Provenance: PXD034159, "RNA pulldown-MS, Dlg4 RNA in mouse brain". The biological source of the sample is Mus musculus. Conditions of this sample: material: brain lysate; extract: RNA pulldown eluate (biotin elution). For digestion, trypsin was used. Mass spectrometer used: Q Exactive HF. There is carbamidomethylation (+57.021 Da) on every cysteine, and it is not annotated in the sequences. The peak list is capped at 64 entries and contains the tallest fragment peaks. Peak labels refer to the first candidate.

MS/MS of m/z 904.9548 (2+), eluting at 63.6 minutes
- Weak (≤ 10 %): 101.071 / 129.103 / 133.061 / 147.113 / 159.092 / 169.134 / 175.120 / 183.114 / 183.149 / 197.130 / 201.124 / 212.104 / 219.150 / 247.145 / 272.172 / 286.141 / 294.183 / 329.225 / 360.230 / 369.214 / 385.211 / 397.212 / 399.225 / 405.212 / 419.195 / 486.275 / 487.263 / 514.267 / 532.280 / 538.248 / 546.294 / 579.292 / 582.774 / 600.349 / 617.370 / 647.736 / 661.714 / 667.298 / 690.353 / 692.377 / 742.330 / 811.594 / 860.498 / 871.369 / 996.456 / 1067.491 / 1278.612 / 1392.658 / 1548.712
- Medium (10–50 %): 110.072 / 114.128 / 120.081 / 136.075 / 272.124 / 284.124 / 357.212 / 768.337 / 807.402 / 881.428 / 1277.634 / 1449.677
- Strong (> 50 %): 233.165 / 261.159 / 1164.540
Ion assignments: y_1 (147.113); y_2 (294.183); y_4 (538.248); y_5 (667.298); y_6 (768.337); y_7 (881.428); y_8 (996.456); y_9 (1067.491); y_10 (1164.540); y_10^2 (582.774); y_11 (1277.634); b_2 (261.159); b_3 (360.230); y_1-H2O (129.103); y_3-H2O (405.212); b_5-NH3 (514.267); a_2 (233.165); internal FV-CO (219.150); internal FV (247.145); internal PAD (284.124); internal LPAD (397.212); F immonium (120.081)
Proposed peptides:
  LFVGNLPADITEDEFK at M+1: 90%
PTMs: none; Formula: C83H126N18O27